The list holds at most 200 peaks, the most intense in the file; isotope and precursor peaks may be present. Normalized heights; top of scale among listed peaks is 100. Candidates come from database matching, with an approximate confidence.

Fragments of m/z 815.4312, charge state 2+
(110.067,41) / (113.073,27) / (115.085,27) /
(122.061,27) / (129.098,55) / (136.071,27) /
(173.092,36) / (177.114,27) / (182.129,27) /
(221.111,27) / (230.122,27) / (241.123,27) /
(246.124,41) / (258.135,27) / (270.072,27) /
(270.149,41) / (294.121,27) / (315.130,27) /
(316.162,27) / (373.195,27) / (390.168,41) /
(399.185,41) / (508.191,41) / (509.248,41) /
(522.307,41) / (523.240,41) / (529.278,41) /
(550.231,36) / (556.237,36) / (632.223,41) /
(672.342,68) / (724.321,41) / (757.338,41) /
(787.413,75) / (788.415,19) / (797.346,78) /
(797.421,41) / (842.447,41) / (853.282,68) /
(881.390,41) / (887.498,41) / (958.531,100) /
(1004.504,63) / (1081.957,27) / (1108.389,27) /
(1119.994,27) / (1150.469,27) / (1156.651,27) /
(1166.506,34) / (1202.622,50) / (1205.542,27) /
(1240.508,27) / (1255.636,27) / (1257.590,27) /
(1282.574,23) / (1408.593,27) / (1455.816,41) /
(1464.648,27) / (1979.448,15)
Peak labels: 887.50 = y9; 958.53 = y10; 1202.62 = y12; 672.34 = b6; 842.45 = b8; 529.28 = y5-18
Proposed peptide: VATREDAVAVATAAER
Estimated confidence: 90%
PTMs: none; Formula: C67H116N22O25; Theoretical neutral mass: 1628.8482 Da; Precursor error: -0.2 ppm; Bonds covered: 4 of 15; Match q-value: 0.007; Observed mass: 1628.848 Da; Order not shown by the fragments: V1-R4, E5-D6, A9-R16

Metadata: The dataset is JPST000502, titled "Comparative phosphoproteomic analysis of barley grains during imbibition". Sample details: organism: Hordeum vulgare; strain: Golden Promise; material: embryo; extract: phosphopeptide enrichment (HAMMOC, titania). enzyme=trypsin. Recorded on TripleTOF 5600.